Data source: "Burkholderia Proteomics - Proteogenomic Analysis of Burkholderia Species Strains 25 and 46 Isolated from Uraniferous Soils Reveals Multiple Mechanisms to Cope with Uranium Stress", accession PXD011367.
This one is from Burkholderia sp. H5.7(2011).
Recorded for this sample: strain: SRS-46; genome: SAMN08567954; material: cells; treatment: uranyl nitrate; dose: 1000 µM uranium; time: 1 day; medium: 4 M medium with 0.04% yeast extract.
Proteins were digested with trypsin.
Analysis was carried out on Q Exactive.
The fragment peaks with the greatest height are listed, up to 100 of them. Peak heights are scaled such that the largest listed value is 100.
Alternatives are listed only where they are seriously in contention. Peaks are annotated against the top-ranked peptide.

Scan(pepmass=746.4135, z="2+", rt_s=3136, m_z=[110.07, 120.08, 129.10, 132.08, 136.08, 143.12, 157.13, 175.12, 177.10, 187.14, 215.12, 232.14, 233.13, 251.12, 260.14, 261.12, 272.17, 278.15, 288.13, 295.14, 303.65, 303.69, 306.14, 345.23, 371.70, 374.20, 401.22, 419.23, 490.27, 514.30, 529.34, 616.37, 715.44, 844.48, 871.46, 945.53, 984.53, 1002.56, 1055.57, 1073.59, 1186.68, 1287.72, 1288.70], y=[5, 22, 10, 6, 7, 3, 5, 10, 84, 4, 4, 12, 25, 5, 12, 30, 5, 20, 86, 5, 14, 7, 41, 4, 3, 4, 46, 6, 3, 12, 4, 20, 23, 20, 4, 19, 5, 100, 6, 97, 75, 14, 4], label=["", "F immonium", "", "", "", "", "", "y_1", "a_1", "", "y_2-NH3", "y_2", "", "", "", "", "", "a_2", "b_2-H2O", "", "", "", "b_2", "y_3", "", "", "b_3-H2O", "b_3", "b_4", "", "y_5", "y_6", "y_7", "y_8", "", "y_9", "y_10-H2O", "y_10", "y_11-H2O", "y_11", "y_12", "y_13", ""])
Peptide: (cam)-FTLAGTEVSALLGR - 85%
Chemical formula: C66H110N18O21; Monoisotopic mass: 1490.8093 Da; Mass error: +2.1 ppm; Matched intensity: 81%; Bonds covered: 12 of 13; Order taken from the database: A10-L11